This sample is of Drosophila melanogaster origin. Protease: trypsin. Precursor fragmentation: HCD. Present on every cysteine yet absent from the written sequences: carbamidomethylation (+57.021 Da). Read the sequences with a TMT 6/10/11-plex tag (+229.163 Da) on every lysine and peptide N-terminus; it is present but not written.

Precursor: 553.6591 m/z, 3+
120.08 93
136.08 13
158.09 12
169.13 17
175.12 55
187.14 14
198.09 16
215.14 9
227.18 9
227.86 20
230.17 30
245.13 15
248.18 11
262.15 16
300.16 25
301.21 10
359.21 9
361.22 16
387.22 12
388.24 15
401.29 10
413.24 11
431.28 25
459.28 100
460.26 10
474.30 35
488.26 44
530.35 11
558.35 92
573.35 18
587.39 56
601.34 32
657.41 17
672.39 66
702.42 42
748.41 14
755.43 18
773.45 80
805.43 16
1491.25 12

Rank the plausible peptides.
ASAVNTLADLLVSR
Reliability: high

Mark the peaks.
{"y1-17": 158.09, "y1": 175.12, "int TL-28": 187.14, "int TL": 215.14, "int LL": 227.18, "tag ion": 230.17, "y2-17": 245.13, "y2": 262.15, "int LAD": 300.16, "b1": 301.21, "y3": 361.22, "b2": 388.24, "int LADL": 413.24, "a3": 431.28, "b3": 459.28, "y4": 474.30, "a4": 530.35, "b4": 558.35, "y5": 587.39, "b5": 672.39, "y6": 702.42, "b6-18": 755.43}

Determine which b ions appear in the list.
b1, b2, b3, b4 and b5.

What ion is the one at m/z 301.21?
It is b1 at m/z 301.21: the first residue (A), charge 1+.